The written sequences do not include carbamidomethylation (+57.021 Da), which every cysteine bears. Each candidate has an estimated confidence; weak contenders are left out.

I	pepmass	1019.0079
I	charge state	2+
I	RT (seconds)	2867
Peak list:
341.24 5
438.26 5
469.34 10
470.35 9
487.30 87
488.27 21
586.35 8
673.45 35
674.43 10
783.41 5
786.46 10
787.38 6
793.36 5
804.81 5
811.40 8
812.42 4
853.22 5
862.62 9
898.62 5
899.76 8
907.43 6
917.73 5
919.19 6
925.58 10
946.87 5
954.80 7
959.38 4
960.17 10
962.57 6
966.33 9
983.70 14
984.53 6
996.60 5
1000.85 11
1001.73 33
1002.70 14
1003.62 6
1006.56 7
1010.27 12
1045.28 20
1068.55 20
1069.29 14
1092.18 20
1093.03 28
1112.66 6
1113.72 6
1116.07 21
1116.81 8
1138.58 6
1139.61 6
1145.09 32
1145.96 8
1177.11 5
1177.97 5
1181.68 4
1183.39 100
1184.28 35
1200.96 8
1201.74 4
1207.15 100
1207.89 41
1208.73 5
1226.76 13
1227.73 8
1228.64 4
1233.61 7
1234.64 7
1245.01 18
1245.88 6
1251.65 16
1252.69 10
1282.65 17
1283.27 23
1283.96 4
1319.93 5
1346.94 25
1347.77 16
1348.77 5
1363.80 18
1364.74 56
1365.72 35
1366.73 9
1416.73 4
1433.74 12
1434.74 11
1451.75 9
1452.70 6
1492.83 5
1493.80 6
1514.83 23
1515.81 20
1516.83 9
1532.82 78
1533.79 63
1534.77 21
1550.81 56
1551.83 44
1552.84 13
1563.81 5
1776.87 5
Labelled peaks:
469.34	y4-H2O
487.30	y4
488.27	y4 M+1
586.35	y5
673.45	y6
783.41	a7
786.46	y7
787.38	y7 M+1
793.36	b7-H2O
811.40	b7
812.42	b7 M+1
862.62	y15 2+
899.76	y8
907.43	b8-H2O
919.19	y16 2+
925.58	b8
954.80	y17 2+
1006.56	b9-H2O
1010.27	precursor-H2O 2+
1112.66	y10
1138.58	b10
1226.76	y11
1227.73	y11 M+1
1233.61	b11-H2O
1234.64	b11-NH3
1251.65	b11
1252.69	b11 M+1
1363.80	y12
1364.74	b12
1365.72	b12 M+1
1433.74	b13-H2O
1451.75	b13
1452.70	b13 M+1
1492.83	y13
1493.80	y13 M+1
1532.82	b14-H2O
1533.79	b14-H2O M+1
1550.81	b14
1551.83	b14 M+1
1563.81	y14
1776.87	b16
Peptide candidates: {"EALCAEHNVNLISVPENK": 0.99}
PTMs: only the fixed ones | Monoisotopic mass: 2035.9997 Da | Precursor error: +0.8 ppm | Matched intensity: 45% | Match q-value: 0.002 | From protein: 40S ribosomal protein S12 (CHLRE_04g214503v5, A8J9T0) | Order not shown by the fragments: V9-N10, P15-E16, N17-K18

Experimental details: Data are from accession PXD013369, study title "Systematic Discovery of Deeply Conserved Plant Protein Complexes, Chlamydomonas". Species: Chlamydomonas reinhardtii. Recorded for this sample: run type: fraction series; material: whole cells; fraction: 50. The peptides result from digestion with trypsin. Ions fragmented via CID. The fragment scans are low resolution (about ±0.5 m/z).